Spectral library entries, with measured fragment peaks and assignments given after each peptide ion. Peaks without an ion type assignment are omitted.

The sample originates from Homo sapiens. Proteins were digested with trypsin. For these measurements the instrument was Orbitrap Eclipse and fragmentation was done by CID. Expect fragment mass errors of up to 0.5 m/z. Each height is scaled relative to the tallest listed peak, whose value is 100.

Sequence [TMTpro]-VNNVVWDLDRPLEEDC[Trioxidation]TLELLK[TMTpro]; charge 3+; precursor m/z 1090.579
451.3 50 (y1) / 452.4 9 (y1 isotope)
564.4 26 (y2) / 677.5 57 (y3)
678.4 9 (y3 isotope) / 731.5 16 (b4)
758.5 100 (b10 2+) / 806.6 26 (y4)
830.5 37 (b5) / 863.6 51 (b12 2+)
919.6 19 (y5) / 927.9 56 (b13 2+)
956.0 9 (y13 2+) / 992.6 24 (b14 2+)
1016.6 19 (b6) / 1017.7 10 (b6 isotope)
1020.8 9 (y6) / 1050.3 32 (b15 2+)
1070.0 9 (y15 2+) / 1127.6 16 (y16 2+)
1131.6 11 (b7) / 1167.2 15 (b17-H2O 2+)
1175.9 13 (b17 2+) / 1220.8 22 (y17 2+)
1223.7 28 (b18-H2O 2+) / 1232.8 9 (b18 2+)
1288.1 15 (b19-H2O 2+) / 1297.2 61 (b19 2+)
1345.0 62 (b20-H2O 2+) / 1353.8 55 (b20 2+)
1359.7 14 (b9) / 1410.4 45 (b21 2+)
1415.8 10 (y9) / 1515.8 29 (b10)
1516.8 12 (b10 isotope) / 1544.8 11 (y10)
1754.9 24 (y12) / 1755.9 11 (y12 isotope)
Estimated probability: 90%

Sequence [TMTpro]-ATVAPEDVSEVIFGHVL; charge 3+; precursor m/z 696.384
425.2 13 (y4) / 544.4 34 (b8 2+)
548.4 21 (a3) / 572.3 36 (y5)
573.3 11 (y5 isotope) / 588.0 11 (b9 2+)
647.4 29 (b4) / 652.7 42 (b10 2+)
685.4 14 (y6) / 702.1 25 (b11 2+)
721.1 16 (y13 2+) / 758.6 78 (b12 2+)
832.2 23 (b13 2+) / 860.6 11 (b14 2+)
929.2 100 (b15 2+) / 978.8 69 (b16 2+)
Estimated probability: 99%

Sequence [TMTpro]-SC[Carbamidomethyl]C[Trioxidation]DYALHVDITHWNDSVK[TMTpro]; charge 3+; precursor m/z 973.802
392.2 11 (b1) / 451.3 26 (y1)
552.3 16 (b2) / 595.3 30 (y7 2+)
637.4 26 (y3) / 645.8 11 (y8 2+)
702.4 12 (y9 2+) / 752.4 14 (y4)
759.8 23 (y10 2+) / 800.3 12 (b4-H2O)
809.6 17 (y11 2+) / 818.3 49 (b4)
819.2 14 (b4 isotope) / 866.5 28 (y5)
878.1 100 (y12 2+) / 925.5 14 (b13-H2O 2+ or y13-H2O 2+)
934.6 66 (y13 2+ or b13 2+) / 981.3 15 (b5)
1051.5 31 (y15 2+) / 1052.4 71 (b6)
1053.4 11 (b6 isotope) / 1084.5 13 (b15 2+)
1109.2 29 (y16 2+) / 1142.5 20 (b16 2+)
1184.7 12 (y17 2+) / 1226.1 12 (b18-H2O 2+)
1302.5 14 (b8) / 1401.6 14 (b9)
1516.6 15 (b10) / 1629.6 11 (b11)
Estimated probability: 90%